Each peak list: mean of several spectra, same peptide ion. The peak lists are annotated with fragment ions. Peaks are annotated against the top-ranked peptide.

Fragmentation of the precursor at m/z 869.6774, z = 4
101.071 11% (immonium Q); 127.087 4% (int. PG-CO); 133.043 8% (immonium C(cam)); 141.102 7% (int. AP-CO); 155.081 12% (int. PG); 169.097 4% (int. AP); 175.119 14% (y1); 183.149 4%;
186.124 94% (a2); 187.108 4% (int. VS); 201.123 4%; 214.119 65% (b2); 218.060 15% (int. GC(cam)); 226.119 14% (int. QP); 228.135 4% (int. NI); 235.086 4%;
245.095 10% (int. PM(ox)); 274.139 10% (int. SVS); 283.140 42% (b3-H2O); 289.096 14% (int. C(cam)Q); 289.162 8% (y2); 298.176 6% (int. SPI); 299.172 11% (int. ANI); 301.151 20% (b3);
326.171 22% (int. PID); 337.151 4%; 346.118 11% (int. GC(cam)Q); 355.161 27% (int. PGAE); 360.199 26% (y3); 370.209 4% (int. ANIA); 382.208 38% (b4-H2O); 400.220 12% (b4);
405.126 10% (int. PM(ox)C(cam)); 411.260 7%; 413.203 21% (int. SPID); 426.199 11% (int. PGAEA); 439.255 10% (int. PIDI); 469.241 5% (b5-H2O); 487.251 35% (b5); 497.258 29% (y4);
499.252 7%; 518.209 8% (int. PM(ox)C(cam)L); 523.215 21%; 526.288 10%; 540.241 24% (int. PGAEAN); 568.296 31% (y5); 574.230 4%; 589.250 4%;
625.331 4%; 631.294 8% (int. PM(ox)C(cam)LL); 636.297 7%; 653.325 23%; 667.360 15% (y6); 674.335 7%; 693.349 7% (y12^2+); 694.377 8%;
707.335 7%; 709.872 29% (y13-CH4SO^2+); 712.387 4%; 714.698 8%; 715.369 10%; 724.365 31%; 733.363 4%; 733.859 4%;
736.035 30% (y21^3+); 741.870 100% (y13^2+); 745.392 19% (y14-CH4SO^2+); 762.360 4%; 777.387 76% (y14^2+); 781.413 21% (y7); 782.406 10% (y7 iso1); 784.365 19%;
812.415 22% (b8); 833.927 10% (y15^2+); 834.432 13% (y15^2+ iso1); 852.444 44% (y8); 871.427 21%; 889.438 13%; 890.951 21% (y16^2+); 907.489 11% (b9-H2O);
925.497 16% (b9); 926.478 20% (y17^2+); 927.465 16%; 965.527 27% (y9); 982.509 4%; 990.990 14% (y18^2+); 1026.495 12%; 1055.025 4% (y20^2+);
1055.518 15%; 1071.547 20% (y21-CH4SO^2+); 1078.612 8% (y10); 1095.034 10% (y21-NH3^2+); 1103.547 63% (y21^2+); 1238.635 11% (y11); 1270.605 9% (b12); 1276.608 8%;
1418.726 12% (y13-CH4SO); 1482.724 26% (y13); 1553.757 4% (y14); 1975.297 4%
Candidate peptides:
  NVSVSPIDIGC(cam)QPGAEANIAPM(ox)C(cam)LLANVAHANR - almost certain
PTMs: carbamidomethylation on C11, oxidation on M22 and carbamidomethylation on C23
Chemical formula: C145H239N45O48S3
Calculated monoisotopic mass: 3474.6806 Da
Taxon: Homo sapiens

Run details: The specimen is from Homo sapiens. Fragmentation method: HCD.